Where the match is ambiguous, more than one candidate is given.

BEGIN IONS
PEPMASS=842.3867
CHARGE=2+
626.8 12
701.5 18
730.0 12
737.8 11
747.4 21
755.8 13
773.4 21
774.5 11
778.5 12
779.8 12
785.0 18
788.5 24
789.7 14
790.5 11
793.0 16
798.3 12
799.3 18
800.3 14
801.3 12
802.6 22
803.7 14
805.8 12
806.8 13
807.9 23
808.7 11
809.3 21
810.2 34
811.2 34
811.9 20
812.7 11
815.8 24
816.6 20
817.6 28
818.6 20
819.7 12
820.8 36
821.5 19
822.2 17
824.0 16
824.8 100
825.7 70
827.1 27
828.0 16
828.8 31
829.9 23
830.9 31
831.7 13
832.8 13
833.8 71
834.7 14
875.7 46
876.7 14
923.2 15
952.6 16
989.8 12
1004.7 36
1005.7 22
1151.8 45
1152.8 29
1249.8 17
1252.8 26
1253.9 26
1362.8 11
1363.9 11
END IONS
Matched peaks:
y5	701.5
y6	788.5
y7	875.7
y8	1004.7
y9	1151.8
y10	1252.8
b11	1249.8
b12	1362.8
y12^2 or b13^2	755.8
precursor-H2O^2	833.8
y7+i	876.7
y8+i	1005.7
y9+i	1152.8
y10+i	1253.9
b12+i	1363.9
Putative peptide: SSQETFESSHEIFR
Estimated probability: 0.99
Formula: C72H106N20O27
Calculated monoisotopic mass: 1682.7536 Da
Precursor error: +3.1 ppm
Matched intensity: 29%
Bond coverage: 8 of 13
Order not shown by the fragments: S1-E4, H10-E11, F13-R14

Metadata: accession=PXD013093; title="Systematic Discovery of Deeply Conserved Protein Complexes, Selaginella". The sample originates from Selaginella moellendorffii. Recorded for this sample: run type: fraction series; material: green tissue; extract: native protein extract, size exclusion chromatography; fraction: SEC fraction 23. The digesting enzyme was trypsin. Acquisition was done on Orbitrap Fusion Lumos. Fragments were measured at unit resolution, so match them within 0.5 m/z.